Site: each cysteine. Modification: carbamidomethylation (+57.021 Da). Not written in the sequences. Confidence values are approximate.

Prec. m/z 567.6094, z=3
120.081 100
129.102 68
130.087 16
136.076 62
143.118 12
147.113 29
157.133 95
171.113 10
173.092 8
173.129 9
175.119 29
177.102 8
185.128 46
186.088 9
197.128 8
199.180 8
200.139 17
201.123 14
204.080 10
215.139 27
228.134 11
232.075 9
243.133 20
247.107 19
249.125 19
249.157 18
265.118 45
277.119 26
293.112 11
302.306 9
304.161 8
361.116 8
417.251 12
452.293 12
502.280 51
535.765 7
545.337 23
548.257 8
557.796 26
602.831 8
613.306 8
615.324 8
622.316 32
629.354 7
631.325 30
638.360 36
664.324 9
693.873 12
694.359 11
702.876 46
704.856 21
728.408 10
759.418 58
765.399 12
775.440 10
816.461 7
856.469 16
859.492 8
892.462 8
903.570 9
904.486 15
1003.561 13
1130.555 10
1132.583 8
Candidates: {"EYFEEGSSNIKIER": "99%"}
Mods: none
Calculated mass: 1699.8053 Da
Matched intensity: 36%
Backbone bonds with an ion: 9 of 13
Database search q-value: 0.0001
Measured neutral mass: 1699.806 Da
Residues whose order the peaks leave open: E1-Y2, G6-S7, S8-I10
Peak assignments: imm F at 120.08, imm Y at 136.08, y_1 at 175.12, a_2 at 265.12, b_2 at 293.11, y_2 at 304.16, y_3 at 417.25, y_9(2+) at 502.28, y_4 at 545.34, y_10-18(2+) at 557.80, y_11-18(2+) at 622.32, y_11(2+) at 631.33, y_12(2+) at 704.86, y_7 at 859.49, y_9 at 1003.56, y_10 at 1132.58

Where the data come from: The proteins had been digested by trypsin.